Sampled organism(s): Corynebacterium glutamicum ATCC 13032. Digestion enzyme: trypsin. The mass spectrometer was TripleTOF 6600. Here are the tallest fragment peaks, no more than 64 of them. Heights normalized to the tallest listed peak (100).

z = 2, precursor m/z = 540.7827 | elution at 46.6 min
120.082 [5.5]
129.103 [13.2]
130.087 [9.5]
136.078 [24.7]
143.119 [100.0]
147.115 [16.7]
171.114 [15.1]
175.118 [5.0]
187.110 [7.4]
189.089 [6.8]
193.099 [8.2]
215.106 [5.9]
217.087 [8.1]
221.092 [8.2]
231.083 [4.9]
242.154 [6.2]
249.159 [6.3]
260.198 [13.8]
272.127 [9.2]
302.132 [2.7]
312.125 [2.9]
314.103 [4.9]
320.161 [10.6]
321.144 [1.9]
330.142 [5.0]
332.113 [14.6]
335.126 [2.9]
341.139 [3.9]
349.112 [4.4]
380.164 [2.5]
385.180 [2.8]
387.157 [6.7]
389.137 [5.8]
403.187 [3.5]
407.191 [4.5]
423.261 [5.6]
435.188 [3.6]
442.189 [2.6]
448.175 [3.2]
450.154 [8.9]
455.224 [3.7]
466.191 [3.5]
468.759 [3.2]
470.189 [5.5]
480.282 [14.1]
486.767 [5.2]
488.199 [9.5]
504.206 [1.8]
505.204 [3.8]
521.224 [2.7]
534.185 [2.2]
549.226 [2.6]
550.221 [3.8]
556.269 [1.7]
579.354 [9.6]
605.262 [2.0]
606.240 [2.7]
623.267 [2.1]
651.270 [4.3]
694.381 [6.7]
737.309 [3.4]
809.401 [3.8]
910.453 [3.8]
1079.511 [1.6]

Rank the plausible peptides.
GITDDVGYIK
Confidence: near certain, 99%

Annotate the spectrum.
| m/z | ion |
|---|---|
| 143.119 | a2 |
| 136.078 | immonium Y |
| 147.115 | y1 |
| 171.114 | b2 |
| 332.113 | internal-TDD |
| 480.282 | y4 |
| 260.198 | y2 |
| 129.103 | y1-H2O |
| 320.161 | internal-VGY |
| 579.354 | y5 |
| 130.087 | y1-NH3 |
| 272.127 | internal-DVG |
| 193.099 | internal-GY-CO |
| 221.092 | internal-GY |
| 187.110 | internal-DV-CO |
| 694.381 | y6 |
| 215.106 | internal-DV |
| 423.261 | y3 |
| 809.401 | y7 |
| 910.453 | y8 |
| 435.188 | internal-DVGY |

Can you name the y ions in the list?
y1, y2, y3, y4, y5, y6, y7 and y8.

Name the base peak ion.
The peak at m/z 143.119 belongs to a2, i.e. the first 2 residues (GI), charge 1+, minus CO.

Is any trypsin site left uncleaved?
No missed sites.